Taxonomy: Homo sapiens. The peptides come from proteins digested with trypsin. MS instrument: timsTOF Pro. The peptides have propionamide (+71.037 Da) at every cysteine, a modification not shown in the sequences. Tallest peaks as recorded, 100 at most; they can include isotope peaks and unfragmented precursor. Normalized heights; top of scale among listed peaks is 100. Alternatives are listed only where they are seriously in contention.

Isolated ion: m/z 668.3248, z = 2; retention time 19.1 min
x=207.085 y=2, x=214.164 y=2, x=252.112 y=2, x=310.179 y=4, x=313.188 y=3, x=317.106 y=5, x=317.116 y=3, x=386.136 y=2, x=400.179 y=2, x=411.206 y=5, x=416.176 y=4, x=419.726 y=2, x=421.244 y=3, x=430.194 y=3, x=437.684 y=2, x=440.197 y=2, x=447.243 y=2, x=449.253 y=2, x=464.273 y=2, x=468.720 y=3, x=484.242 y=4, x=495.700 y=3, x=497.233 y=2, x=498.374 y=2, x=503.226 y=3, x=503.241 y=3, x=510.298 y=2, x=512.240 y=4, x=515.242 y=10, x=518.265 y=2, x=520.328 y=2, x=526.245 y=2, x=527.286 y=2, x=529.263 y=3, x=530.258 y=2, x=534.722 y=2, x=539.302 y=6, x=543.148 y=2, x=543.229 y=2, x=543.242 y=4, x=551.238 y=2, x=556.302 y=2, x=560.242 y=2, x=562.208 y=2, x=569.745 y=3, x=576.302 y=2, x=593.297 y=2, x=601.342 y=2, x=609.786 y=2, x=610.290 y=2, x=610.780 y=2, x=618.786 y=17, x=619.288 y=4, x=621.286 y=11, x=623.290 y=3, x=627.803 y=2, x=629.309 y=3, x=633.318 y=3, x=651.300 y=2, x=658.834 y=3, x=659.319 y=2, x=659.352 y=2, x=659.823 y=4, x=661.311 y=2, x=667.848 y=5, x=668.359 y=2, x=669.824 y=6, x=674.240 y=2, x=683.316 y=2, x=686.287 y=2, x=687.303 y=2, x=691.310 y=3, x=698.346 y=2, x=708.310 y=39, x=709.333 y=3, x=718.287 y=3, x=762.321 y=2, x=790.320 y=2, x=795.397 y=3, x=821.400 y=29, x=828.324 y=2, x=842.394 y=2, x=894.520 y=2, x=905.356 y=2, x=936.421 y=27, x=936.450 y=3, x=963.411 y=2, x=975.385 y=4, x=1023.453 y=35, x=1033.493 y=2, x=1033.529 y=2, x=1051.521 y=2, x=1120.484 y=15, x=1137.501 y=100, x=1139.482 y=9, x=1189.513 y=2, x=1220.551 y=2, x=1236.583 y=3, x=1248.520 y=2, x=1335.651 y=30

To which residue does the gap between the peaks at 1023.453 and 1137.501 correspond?
The step is 114.048; asparagine (N) has residue mass 114.043 and matches it.

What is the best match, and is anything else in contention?
VVNSDISCHYK
Match probability: 0.99

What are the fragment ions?
y2 at 310.18, y3 at 447.24, y4 at 621.29, y5 at 708.31, y6 at 821.40, y6^2+ at 411.21, y7 at 936.42, y7^2+ at 468.72, y8 at 1023.45, y8^2+ at 512.24, y9 at 1137.50, y10 at 1236.58, y10^2+ at 618.79, b3 at 313.19, b5 at 515.24, b10 at 1189.51, y8-H2O^2+ at 503.23, y9-NH3 at 1120.48, y9-H2O^2+ at 560.24, y10-H2O^2+ at 609.79, b5-H2O at 497.23, b7-NH3 at 698.35, precursor-H2O^2+ at 659.32, precursor-NH3^2+ at 659.82, int. VNSD at 416.18, int. NSDI at 430.19, int. SCHY at 562.21, y10-H2O^2+ 13C at 610.29, y10^2+ 13C at 619.29

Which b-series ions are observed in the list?
b3, b5 and b10.